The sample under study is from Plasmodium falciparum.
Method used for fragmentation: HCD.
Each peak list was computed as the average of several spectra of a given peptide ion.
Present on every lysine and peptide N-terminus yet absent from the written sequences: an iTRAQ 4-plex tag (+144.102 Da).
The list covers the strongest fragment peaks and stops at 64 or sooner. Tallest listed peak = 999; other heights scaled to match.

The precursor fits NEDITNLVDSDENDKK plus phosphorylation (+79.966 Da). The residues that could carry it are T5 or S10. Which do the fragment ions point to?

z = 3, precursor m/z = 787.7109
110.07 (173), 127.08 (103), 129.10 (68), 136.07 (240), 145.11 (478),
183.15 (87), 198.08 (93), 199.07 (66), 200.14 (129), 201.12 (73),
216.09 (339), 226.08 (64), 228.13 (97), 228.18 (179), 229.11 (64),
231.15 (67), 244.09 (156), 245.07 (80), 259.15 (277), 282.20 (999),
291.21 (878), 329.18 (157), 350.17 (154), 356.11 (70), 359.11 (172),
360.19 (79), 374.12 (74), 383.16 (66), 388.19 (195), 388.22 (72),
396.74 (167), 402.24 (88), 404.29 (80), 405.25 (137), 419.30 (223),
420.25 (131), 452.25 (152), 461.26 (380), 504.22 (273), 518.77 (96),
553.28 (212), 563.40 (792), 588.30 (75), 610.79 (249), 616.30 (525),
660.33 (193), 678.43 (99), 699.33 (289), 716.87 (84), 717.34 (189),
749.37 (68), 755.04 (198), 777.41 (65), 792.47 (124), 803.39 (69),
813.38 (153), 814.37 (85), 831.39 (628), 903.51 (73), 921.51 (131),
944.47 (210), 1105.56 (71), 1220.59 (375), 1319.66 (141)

The modification is assigned to S10: NEDITNLVDS[Phospho]DENDKK. Looking at b5 at 717.34, b6 at 831.39 and b7 at 944.47, the match is with S10, not with T5.

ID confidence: very strong
Labelled peaks:
  145.11 tag ion
  198.08 internal TN-18
  200.14 internal NL-28
  201.12 internal DI-28
  216.09 internal TN
  226.08 internal EN-18
  228.13 internal NL
  229.11 internal DI
  231.15 a1
  244.09 internal EN
  245.07 internal ED
  259.15 b1
  282.20 y2^2
  291.21 y1
  329.18 internal ITN
  359.11 internal DEN
  360.19 a2
  388.19 b2
  388.22 y4-17^2
  396.74 y4^2
  452.25 y5-18^2
  461.26 y5^2
  518.77 y6^2
  553.28 y7-98^2
  563.40 y2
  588.30 a4
  610.79 y8-98^2
  616.30 b4
  660.33 y9-98^2
  678.43 y3
  699.33 b5-18
  716.87 y10-98^2
  717.34 b5
  755.04 p-98^3
  792.47 y4
  803.39 a6
  813.38 b6-18
  814.37 b6-17
  831.39 b6
  903.51 y5-18
  921.51 y5
  944.47 b7
  1105.56 y7-98
  1220.59 y8-98
  1319.66 y9-98